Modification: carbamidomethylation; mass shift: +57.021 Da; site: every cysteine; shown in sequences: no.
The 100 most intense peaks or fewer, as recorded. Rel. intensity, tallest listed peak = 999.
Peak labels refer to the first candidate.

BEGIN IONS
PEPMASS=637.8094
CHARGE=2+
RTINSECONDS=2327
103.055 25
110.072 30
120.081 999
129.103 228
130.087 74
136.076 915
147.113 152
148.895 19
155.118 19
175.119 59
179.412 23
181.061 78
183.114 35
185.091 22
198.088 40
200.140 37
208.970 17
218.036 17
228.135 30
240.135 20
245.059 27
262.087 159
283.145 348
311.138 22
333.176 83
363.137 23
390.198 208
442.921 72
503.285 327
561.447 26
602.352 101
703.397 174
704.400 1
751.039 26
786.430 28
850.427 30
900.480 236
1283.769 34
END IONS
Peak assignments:
* 147.11 = y1
* 333.18 = y3
* 390.20 = y4
* 503.29 = y5
* 602.35 = y6
* 703.40 = y7
* 850.43 = y8
* 311.14 = b2
* 129.10 = y1-H2O
* 130.09 = y1-NH3
* 786.43 = y8-CH4SO
* 900.48 = y9-CH4SO
* 283.15 = a2
* 228.14 = internal LGG
* 262.09 = internal NM(ox)
* 120.08 = immonium F
* 136.08 = immonium Y
* 704.40 = y7 isotope
First choice: FYNM(ox)TVLGGEK - confident, 99%
Theoretical neutral mass: 1273.6013 Da; Bonds covered: 8 of 10; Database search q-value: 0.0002; Measured neutral mass: 1273.604 Da

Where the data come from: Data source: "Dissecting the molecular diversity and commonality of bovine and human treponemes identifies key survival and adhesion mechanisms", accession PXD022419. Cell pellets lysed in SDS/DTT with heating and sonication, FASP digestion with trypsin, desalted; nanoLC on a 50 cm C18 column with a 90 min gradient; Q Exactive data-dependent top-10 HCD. Experimental condition: material: cell pellet. Digestion was done with trypsin. Instrument = Q Exactive.